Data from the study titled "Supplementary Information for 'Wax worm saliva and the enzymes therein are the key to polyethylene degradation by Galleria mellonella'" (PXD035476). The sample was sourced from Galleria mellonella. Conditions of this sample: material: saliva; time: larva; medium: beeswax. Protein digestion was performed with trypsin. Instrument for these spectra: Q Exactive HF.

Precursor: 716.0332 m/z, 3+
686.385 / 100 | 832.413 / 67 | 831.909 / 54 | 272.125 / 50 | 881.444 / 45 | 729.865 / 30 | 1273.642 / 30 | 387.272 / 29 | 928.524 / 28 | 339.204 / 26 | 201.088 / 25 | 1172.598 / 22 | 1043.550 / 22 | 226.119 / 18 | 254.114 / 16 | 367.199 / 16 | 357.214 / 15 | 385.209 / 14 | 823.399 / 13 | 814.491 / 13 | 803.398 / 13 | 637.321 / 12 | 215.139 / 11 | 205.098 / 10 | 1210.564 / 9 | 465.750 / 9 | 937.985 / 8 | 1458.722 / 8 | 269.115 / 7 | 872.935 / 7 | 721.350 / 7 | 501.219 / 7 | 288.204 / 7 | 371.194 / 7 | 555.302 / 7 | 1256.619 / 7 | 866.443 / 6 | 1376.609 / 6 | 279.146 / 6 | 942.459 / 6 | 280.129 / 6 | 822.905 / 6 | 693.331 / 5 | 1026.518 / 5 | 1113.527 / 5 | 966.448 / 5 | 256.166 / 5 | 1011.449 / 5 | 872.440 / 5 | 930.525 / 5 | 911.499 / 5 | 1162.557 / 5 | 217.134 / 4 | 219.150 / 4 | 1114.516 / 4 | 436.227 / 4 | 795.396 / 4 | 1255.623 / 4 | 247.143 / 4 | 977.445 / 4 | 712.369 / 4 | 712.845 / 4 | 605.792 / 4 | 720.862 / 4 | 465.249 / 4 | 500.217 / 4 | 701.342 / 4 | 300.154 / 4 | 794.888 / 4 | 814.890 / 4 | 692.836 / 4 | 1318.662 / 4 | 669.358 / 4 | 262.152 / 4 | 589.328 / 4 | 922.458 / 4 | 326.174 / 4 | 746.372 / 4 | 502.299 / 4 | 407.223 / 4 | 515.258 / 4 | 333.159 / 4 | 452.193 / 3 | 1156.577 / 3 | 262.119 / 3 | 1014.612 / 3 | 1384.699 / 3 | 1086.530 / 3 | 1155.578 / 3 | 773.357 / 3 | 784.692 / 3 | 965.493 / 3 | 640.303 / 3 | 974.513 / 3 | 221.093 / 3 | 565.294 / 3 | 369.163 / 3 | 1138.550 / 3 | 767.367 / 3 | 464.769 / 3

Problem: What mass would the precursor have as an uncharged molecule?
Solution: The expression (m/z − 1.00728) × 3 evaluates to 2145.078 Da.

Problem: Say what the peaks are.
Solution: y2 at 288.204, y3 at 387.272, y4 at 502.299, y5 at 589.328, y6 at 686.385, y8 at 928.524, y8++ at 464.769, y9 at 1043.550, y10 at 1172.598, y11 at 1273.642, y11++ at 637.321, y13 at 1458.722, y13++ at 729.865, y14++ at 803.398, y15++ at 831.909, y16++ at 881.444, y17++ at 937.985, b2 at 201.088, b3 at 272.125, b4 at 385.209, b16++ at 822.905, y6-NH3 at 669.358, y8-NH3 at 911.499, y9-NH3 at 1026.518, y11-H2O at 1255.623, y11-NH3 at 1256.619, y12-NH3++ at 692.836, y13-H2O++ at 720.862, y13-NH3++ at 721.350, y14-NH3++ at 794.888, y15-NH3++ at 823.399, y16-H2O++ at 872.440, y16-NH3++ at 872.935, b3-H2O at 254.114, b4-H2O at 367.199, a4 at 357.214, int. GF at 205.098, int. AAI at 256.166, int. GFG at 262.119, int. FGQ at 333.159, y12-NH3++ M+1 at 693.331, y14-NH3++ M+1 at 795.396, y15++ M+1 at 832.413

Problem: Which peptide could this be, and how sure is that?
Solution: {"EAAIVGFGQTEDNKPSDVLR": "99%"}

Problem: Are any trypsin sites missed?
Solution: No missed cleavages.

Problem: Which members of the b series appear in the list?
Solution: b2, b3, b4 and b16.